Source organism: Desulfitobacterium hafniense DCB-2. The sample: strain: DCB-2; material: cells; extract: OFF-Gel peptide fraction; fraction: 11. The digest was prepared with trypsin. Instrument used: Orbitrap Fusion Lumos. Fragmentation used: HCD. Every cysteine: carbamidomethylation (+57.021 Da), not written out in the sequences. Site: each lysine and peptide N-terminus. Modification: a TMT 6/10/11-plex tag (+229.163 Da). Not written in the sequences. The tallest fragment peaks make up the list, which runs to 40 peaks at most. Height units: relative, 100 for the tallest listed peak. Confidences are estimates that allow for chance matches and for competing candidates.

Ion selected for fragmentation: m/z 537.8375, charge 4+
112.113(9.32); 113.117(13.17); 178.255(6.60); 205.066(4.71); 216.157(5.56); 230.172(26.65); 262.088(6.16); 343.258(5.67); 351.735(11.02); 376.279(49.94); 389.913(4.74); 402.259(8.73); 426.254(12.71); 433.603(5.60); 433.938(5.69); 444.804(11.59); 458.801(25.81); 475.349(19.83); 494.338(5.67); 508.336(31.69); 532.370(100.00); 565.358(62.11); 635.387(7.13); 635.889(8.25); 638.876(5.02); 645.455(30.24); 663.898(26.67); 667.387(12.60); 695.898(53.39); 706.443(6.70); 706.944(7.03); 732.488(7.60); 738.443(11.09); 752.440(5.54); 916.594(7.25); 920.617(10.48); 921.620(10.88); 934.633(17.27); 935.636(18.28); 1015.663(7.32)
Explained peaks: int M(+15.99)G 205.066; intact tag 230.172; int NM(+15.99) 262.088; b2(2+) 351.735; y1 376.279; b3(2+) 402.259; b4(2+) 458.801; y2 475.349; b5(2+) 508.336; y3 532.370; b6(2+) 565.358; b7(2+) 638.876; y4 645.455; b8(2+) 667.387; b9(2+) 695.898; b10(2+) 752.440; b4 916.594; b5 1015.663
Assignment: KDTIVNM(+15.99)GGLLGVK 99%
PTMs: oxidation on M7 | Chemical formula: C87[13C]12H173N20[15N]3O26S | Theoretical neutral mass: 2147.2956 Da | Precursor error: +11.7 ppm | Explained intensity: 68% | Bonds covered: 12 of 13 | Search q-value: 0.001 | Neutral mass: 2147.321 Da | Residues the ladder does not order: K1-D2